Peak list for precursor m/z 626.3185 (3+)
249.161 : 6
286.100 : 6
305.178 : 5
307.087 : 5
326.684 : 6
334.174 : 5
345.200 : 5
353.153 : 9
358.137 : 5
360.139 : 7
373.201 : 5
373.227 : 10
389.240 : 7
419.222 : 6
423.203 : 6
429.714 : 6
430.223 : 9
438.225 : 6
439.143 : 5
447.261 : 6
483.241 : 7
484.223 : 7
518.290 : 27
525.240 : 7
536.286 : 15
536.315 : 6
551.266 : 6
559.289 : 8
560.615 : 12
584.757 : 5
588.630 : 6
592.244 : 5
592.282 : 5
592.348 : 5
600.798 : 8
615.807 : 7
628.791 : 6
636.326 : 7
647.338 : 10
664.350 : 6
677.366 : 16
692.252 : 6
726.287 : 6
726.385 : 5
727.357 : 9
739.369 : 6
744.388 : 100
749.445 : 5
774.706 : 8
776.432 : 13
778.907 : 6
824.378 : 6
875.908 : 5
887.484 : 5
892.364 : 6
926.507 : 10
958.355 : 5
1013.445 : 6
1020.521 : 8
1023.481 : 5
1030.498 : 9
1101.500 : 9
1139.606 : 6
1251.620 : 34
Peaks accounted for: 305.18 y3, 419.22 y4, 518.29 y5, 647.34 y6, 744.39 y7, 429.71 y8 2+, 1030.50 y10, 1101.50 y11, 551.27 y11 2+, 600.80 y12 2+, 677.37 b6, 776.43 b7, 726.39 y7-H2O, 727.36 y7-NH3, 1013.45 y10-NH3, 592.28 y12-NH3 2+, 358.14 internal AGDN, 447.26 internal YLVA
Candidate peptides:
* GPFVYLVAGDNPEVNASK, probability 99%
Elemental formula: C85H129N21O27
Precursor error: -1.6 ppm
Matched intensity: 43%
Cleavages seen: 9 of 17
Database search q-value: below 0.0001
Source protein: Peptidase M1 membrane alanine aminopeptidase domain-containing protein (SAMN05444388_101130, A0A1M5FVS1)
Residues: 610-627
Species: Flavobacterium johnsoniae
Order not shown by the fragments: G1-L6, G9-D10, A16-K18

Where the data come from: Derived from Flavobacterium johnsoniae. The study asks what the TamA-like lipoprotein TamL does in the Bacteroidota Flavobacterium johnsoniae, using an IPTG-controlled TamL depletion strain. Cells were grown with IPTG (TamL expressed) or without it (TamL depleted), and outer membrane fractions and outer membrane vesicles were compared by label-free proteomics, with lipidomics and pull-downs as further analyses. Sample details: medium: CYE medium. Protease: trypsin. MS instrument: timsTOF Pro.